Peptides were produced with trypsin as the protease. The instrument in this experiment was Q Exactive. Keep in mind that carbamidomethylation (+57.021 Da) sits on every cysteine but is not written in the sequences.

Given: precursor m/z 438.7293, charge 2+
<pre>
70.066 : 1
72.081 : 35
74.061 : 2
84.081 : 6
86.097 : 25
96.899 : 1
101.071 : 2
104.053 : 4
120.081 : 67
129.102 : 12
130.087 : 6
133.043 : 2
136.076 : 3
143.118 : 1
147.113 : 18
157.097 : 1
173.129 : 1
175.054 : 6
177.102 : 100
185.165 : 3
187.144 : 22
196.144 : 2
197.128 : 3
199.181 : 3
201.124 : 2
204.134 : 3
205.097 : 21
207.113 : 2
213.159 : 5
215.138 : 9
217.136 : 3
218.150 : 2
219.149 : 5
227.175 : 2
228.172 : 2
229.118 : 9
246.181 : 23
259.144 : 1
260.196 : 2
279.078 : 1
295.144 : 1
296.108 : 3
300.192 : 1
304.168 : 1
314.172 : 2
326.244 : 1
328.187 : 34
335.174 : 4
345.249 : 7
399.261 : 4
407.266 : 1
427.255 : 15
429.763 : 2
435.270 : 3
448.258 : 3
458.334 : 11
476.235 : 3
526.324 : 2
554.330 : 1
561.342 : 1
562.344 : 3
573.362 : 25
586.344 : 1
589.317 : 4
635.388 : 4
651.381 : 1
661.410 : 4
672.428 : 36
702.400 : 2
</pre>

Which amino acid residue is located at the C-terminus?
Residue: lysine (K).

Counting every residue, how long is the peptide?
The peptide has 8 residues.

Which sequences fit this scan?
VLDVDGMK
Probability: 0.90
Could also be: none close

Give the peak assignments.
immonium V (72.08); immonium K-NH3 (84.08); immonium L/I (86.10); immonium M (104.05); y1-H2O (129.10); y1-NH3 (130.09); y1 (147.11); a2 (185.17); b2 (213.16); a3 (300.19); b3 (328.19); y3 (335.17); a4 (399.26); b4 (427.26)
Probably co-isolated: GFVDLVVK, 2+, precursor 438.76. Ions: b2 (205.10); y2 (246.18); b3 (304.17); y3 (345.25); y4 (458.33); y5 (573.36); y6 (672.43)